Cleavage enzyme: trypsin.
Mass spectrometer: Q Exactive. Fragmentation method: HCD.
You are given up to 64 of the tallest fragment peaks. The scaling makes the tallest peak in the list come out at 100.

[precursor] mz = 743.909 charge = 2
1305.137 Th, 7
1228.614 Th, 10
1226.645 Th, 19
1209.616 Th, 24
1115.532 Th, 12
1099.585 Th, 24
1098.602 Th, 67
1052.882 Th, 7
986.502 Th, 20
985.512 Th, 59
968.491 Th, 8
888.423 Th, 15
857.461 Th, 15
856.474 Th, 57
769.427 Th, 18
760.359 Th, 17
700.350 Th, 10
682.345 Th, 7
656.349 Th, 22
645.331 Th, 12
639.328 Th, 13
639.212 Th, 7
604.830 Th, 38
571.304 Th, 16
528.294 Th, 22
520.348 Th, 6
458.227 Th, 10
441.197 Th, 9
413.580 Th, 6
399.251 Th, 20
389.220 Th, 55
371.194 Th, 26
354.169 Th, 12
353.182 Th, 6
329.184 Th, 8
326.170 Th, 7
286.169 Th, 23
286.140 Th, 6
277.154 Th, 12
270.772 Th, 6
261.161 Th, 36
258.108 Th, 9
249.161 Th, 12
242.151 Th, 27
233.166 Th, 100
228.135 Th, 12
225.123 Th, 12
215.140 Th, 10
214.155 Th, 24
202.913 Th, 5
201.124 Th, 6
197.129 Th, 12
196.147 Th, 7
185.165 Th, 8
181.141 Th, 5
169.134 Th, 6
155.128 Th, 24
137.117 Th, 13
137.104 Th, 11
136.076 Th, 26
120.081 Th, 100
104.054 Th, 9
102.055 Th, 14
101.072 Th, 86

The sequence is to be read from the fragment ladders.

The precursor's neutral mass is 1485.803 Da, given m/z 743.909 and charge 2+.

Start at 19.018 (water plus a proton) and follow the y series from the C-terminus:
y1 155.128: +136.110 = K(+8.01)
y2 286.169: +131.041 = M
y3 399.251: +113.082 = L/I
y4 528.294: +129.043 = E
y5 656.349: +128.055 = Q
y6 769.427: +113.078 = L/I
y7 856.474: +87.047 = S
y8 985.512: +129.038 = E
y9 1098.602: +113.090 = L/I
y10 1226.645: +128.043 = Q
Interval from the last y ion to the full peptide (MH+): 260.17 = a gap consistent with F + L/I

Reading the b ions from the N-terminus, with a proton (1.007) as the start:
b2 261.161: +260.154 = a gap consistent with F + L/I
b3 389.220: +128.059 = Q

That gives (260.154 Da)QLESLQELMK(+8.01); these steps do not settle the rest. Each L may be isoleucine.

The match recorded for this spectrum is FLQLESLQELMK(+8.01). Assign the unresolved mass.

FL accounts for the 260.154 gap (calc. 260.152).
The whole peptide comes to 1485.799 Da, against 1485.803 measured.

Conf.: 99%
What each peak is:
120.081,F immonium
233.166,a2
101.072,Q immonium
1098.602,y9
985.512,y8
856.474,y7
389.220,b3
604.830,y10-18^2
261.161,b2
242.151,internal LQ
371.194,internal QLE
1209.616,y10-17
155.128,y1
214.155,internal LQ-28
286.169,y2
656.349,y5
528.294,y4
399.251,y3
1226.645,y10
769.427,y6
102.055,E immonium
639.328,y5-17
137.117,y1-18
458.227,internal QLES
258.108,internal QE
104.054,M immonium
968.491,y8-17
329.184,internal SLQ
201.124,internal SL
353.182,internal QLE-18